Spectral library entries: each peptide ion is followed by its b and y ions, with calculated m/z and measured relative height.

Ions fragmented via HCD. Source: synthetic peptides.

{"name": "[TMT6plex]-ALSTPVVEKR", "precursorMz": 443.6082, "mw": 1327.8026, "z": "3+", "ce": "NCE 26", "peak_list": {"798.492": [0.08, "b6"],"727.446": [0.37, "y6"],"630.393": [0.24, "y5"],"602.371": [0.75, "b4"],"531.325": [0.64, "y4"],"501.323": [0.25, "b3"],"432.257": [0.25, "y3"],"414.751": [0.03, "y7^2+"],"414.291": [0.10, "b2"],"364.227": [1.00, "y6^2+"],"303.214": [0.16, "y2"],"301.207": [0.03, "b1"],"266.166": [0.06, "y4^2+"],"175.119": [0.17, "y1"]}}

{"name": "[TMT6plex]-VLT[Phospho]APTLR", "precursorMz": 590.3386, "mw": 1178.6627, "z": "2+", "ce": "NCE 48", "peak_list": {"557.341": [0.16, "y5"],"486.303": [0.21, "y4"],"442.323": [0.25, "b2"],"389.251": [0.04, "y3"],"329.239": [0.68, "b1"],"288.203": [0.15, "y2"],"243.655": [0.01, "y4^2+"],"175.119": [1.00, "y1"]}}

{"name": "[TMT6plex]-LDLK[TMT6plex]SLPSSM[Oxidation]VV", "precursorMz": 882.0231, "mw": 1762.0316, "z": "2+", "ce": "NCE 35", "peak_list": {"1420.792": [0.01, "y11"],"1399.856": [0.02, "b9"],"1312.824": [0.03, "b8"],"1305.765": [0.02, "y10"],"1128.739": [0.23, "b6"],"1015.655": [0.14, "b5"],"928.623": [0.10, "b4"],"823.484": [0.15, "b11^2+"],"773.949": [0.42, "b10^2+"],"748.391": [0.01, "y7"],"700.432": [0.75, "b9^2+"],"656.916": [0.34, "b8^2+"],"635.307": [0.14, "y6"],"613.400": [0.12, "b7^2+"],"564.873": [1.00, "b6^2+"],"458.281": [0.52, "b2"],"451.222": [0.02, "y4"],"364.190": [0.04, "y3"],"343.254": [0.17, "b1"],"217.155": [0.06, "y2"]}}

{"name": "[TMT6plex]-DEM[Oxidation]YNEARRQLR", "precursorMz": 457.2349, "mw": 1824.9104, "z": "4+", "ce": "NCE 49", "peak_list": {"621.275": [0.02, "b3"],"521.797": [0.02, "y8^2+"],"474.240": [0.59, "b2"],"416.262": [0.11, "y3"],"402.555": [0.02, "y9^3+"],"400.254": [0.04, "y6^2+"],"345.197": [1.00, "b1"],"288.203": [0.12, "y2"],"286.685": [0.06, "y4^2+"],"267.172": [0.21, "y6^3+"],"175.119": [0.48, "y1"]}}

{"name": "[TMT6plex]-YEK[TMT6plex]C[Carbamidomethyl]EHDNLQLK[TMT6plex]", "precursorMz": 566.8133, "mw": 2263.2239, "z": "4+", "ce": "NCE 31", "peak_list": {"959.572": [0.03, "y6"],"888.443": [0.05, "b10^2+"],"844.545": [0.06, "y5"],"824.414": [0.13, "b9^2+"],"767.872": [0.21, "b8^2+"],"730.502": [0.12, "y4"],"710.850": [0.15, "b7^2+"],"653.337": [0.15, "b6^2+"],"630.326": [0.04, "b11^3+"],"617.418": [0.47, "y3"],"592.631": [0.31, "b10^3+"],"584.807": [0.19, "b5^2+"],"549.945": [0.51, "b9^3+"],"548.819": [0.01, "y7^2+"],"522.276": [0.02, "b2"],"520.286": [0.03, "b4^2+"],"512.250": [1.00, "b8^3+"],"489.360": [0.70, "y2"],"474.236": [0.47, "b7^3+"],"440.271": [0.02, "b3^2+"],"435.894": [0.10, "b6^3+"],"376.276": [0.46, "y1"],"365.755": [0.02, "y4^2+"],"309.213": [0.02, "y3^2+"],"245.184": [0.02, "y2^2+"]}}

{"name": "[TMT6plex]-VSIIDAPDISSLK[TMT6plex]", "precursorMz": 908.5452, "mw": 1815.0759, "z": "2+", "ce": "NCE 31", "peak_list": {"1487.852": [0.24, "y12"],"1440.815": [0.04, "b12"],"1400.820": [0.07, "y11"],"1327.731": [0.03, "b11"],"1287.736": [0.24, "y10"],"1240.699": [0.03, "b10"],"1174.652": [0.32, "y9"],"1153.667": [0.07, "b9"],"1059.625": [0.75, "y8"],"1040.583": [0.22, "b8"],"988.588": [0.54, "y7"],"891.535": [0.05, "y6"],"828.503": [0.43, "b6"],"776.508": [0.31, "y5"],"757.466": [1.00, "b5"],"663.424": [0.16, "y4"],"642.439": [0.28, "b4"],"576.392": [0.10, "y3"],"529.355": [0.34, "b3"],"489.360": [0.07, "y2"],"416.271": [0.23, "b2"],"376.276": [0.26, "y1"],"329.239": [0.32, "b1"]}}

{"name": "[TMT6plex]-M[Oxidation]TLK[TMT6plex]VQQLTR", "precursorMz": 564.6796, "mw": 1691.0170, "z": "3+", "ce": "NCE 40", "peak_list": {"1101.694": [0.04, "y7"],"744.436": [0.12, "y6"],"658.417": [0.30, "y9^2+"],"652.394": [0.05, "b7^2+"],"645.368": [0.11, "y5"],"607.893": [1.00, "y8^2+"],"588.365": [0.07, "b6^2+"],"551.351": [0.08, "y7^2+"],"524.335": [0.06, "b5^2+"],"517.309": [0.06, "y4"],"478.253": [0.02, "b2"],"474.801": [0.08, "b4^2+"],"389.251": [0.05, "y3"],"377.206": [0.02, "b1"],"276.167": [0.07, "y2"],"175.119": [0.52, "y1"]}}

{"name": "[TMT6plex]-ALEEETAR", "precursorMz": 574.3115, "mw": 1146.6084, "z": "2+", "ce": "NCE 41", "peak_list": {"902.467": [0.17, "b6"],"847.416": [0.22, "y7"],"801.419": [0.66, "b5"],"734.332": [0.15, "y6"],"672.377": [0.66, "b4"],"605.289": [0.36, "y5"],"543.334": [0.65, "b3"],"476.246": [0.32, "y4"],"414.291": [0.25, "b2"],"347.204": [0.42, "y3"],"301.207": [0.46, "b1"],"246.156": [0.14, "y2"],"175.119": [1.00, "y1"]}}

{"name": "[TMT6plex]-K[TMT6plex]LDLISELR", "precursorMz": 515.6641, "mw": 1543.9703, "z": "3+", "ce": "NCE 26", "peak_list": {"958.557": [0.01, "y8"],"845.473": [0.01, "y7"],"730.446": [0.14, "y6"],"685.937": [0.11, "b8^2+"],"629.395": [1.00, "b7^2+"],"617.362": [0.02, "y5"],"564.873": [0.06, "b6^2+"],"521.357": [0.08, "b5^2+"],"504.278": [0.02, "y4"],"464.815": [0.05, "b4^2+"],"408.273": [0.38, "b3^2+"],"350.760": [0.03, "b2^2+"],"294.218": [0.03, "b1^2+"],"288.203": [0.55, "y2"],"175.119": [0.07, "y1"]}}

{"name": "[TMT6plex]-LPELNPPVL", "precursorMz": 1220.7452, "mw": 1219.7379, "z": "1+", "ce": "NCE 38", "peak_list": {"893.529": [0.04, "b6"],"796.477": [0.40, "b5"],"682.434": [0.26, "b4"],"569.350": [0.71, "b3"],"539.319": [0.01, "y5"],"440.307": [0.08, "b2"],"425.276": [0.79, "y4"],"343.254": [1.00, "b1"],"328.223": [0.24, "y3"],"231.170": [0.05, "y2"]}}

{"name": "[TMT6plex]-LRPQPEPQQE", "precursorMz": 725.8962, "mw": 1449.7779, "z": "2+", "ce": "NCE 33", "peak_list": {"1175.673": [0.25, "b8"],"950.562": [0.76, "b6"],"727.326": [0.17, "y6"],"724.467": [0.23, "b4"],"652.370": [1.00, "b9^2+"],"588.340": [0.73, "b8^2+"],"524.311": [0.31, "b7^2+"],"501.230": [0.56, "y4"],"499.355": [0.22, "b2"],"475.785": [0.59, "b6^2+"],"276.119": [0.24, "y2"]}}

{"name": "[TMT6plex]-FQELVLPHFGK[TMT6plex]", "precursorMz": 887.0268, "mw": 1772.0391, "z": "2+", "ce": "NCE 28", "peak_list": {"1268.756": [0.05, "y9"],"1139.714": [0.08, "y8"],"1026.630": [0.09, "y7"],"959.576": [0.62, "b6"],"927.561": [0.24, "y6"],"846.492": [0.46, "b5"],"814.477": [1.00, "y5"],"747.424": [0.21, "b4"],"717.424": [0.11, "y4"],"634.340": [0.12, "b3"],"580.366": [0.19, "y3"],"505.297": [0.08, "b2"],"433.297": [0.19, "y2"],"377.239": [0.10, "b1"],"376.276": [0.11, "y1"]}}